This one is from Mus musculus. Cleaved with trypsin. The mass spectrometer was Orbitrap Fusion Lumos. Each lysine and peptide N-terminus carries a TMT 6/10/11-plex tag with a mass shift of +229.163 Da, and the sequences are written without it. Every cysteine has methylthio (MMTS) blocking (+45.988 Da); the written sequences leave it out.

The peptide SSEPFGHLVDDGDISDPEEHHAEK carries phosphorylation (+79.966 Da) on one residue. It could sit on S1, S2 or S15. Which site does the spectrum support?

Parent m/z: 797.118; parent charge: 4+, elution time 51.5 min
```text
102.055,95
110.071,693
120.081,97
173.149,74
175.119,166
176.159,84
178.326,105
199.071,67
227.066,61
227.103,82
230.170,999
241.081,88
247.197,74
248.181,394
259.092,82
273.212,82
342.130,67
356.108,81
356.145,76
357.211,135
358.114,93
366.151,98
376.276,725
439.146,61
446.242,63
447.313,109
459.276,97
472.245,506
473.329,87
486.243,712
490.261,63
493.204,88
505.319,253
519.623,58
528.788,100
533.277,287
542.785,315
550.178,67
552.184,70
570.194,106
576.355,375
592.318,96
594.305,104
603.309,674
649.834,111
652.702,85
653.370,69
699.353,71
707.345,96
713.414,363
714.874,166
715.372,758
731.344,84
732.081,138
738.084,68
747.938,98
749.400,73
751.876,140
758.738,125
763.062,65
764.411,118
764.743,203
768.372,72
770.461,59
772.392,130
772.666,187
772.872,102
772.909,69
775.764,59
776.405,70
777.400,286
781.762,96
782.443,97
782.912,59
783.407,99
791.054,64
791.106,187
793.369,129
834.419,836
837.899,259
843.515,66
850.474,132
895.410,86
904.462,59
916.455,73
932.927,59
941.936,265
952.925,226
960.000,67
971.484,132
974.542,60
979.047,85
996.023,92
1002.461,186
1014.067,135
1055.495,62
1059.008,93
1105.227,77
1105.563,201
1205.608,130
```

The modification is assigned to S15: SSEPFGHLVDDGDIS(ph)DPEEHHAEK. The fragment evidence, b7++ at 486.243, b8++ at 542.785 and b6 at 834.419, agrees with S15 but not with S2. The ions b7++ at 486.243, b8++ at 542.785 and b6 at 834.419 fit S15 and not S1.

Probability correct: 99%
Ion assignments:
376.276,y1
505.319,y2
576.355,y3
713.414,y4
357.211,y4++
850.474,y5
490.261,y6++
1205.608,y8
603.309,y8++
533.277,b3
777.400,b5
834.419,b6
971.484,b7
486.243,b7++
542.785,b8++
592.318,b9++
649.834,b10++
707.345,b11++
793.369,b13++
594.305,y8-H2O++
751.876,y11-H3PO4++
837.899,y13-H3PO4++
895.410,y14-H3PO4++
952.925,y15-H3PO4++
1002.461,y16-H3PO4++
1059.008,y17-H3PO4++
941.936,b16-H3PO4++
749.400,a5
227.103,internal EP
241.081,internal EE-H2O
259.092,internal EE
342.130,internal DPE
356.145,internal PEE
493.204,internal PEEH
102.055,imm. E
110.071,imm. H
120.081,imm. F
230.170,whole tag